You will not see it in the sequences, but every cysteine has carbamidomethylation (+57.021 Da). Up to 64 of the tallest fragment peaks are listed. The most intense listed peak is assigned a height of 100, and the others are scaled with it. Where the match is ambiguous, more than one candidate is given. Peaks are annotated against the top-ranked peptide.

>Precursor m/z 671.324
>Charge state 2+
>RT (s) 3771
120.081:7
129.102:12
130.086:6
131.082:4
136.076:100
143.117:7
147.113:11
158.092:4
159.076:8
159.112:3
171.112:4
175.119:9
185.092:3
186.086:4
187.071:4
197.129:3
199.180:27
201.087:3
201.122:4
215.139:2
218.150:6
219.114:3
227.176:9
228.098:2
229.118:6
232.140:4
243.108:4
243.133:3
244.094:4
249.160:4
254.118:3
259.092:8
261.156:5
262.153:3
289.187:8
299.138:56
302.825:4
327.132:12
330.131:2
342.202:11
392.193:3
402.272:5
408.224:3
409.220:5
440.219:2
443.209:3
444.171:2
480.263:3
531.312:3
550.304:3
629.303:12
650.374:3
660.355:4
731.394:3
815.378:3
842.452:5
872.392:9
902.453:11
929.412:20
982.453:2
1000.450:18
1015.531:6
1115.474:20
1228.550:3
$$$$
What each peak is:
- y1, 175.119
- y2, 262.153
- y3, 409.220
- y5, 629.303
- y8, 872.392
- y9, 929.412
- y10, 1000.450
- y11, 1115.474
- y12, 1228.550
- b2, 227.176
- b3, 342.202
- y1-NH3, 158.092
- y3-NH3, 392.193
- a2, 199.180
- int(DA-CO), 159.076
- int(AGG), 186.086
- int(DA), 187.071
- int(LD-CO), 201.122
- int(LD), 229.118
- int(AGGG), 243.108
- int(DAG), 244.094
- imm F, 120.081
- imm Y, 136.076
Best match: ILDAGGGEGYFSR (confidence 0.99)
Molecular formula: C59H88N16O20
Theoretical neutral mass: 1340.6361 Da
Intensity explained: 55%
Backbone bonds with an ion: 9 of 12
Taxon: Proteus mirabilis
Measured neutral mass: 1340.633 Da
Probably co-isolated: YYLGNAEEIAAK (2+, m/z 671.34): y1 147.113, y2 218.150, y3 289.187, b2 327.132, y4 402.272, b3 440.219, y5 531.312, y6 660.355, y7 731.394, y9 902.453

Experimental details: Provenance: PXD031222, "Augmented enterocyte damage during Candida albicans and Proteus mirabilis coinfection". Species in the dataset: Candida albicans and Proteus mirabilis HI4320. Digestion was done with trypsin. Data acquired on Q Exactive HF.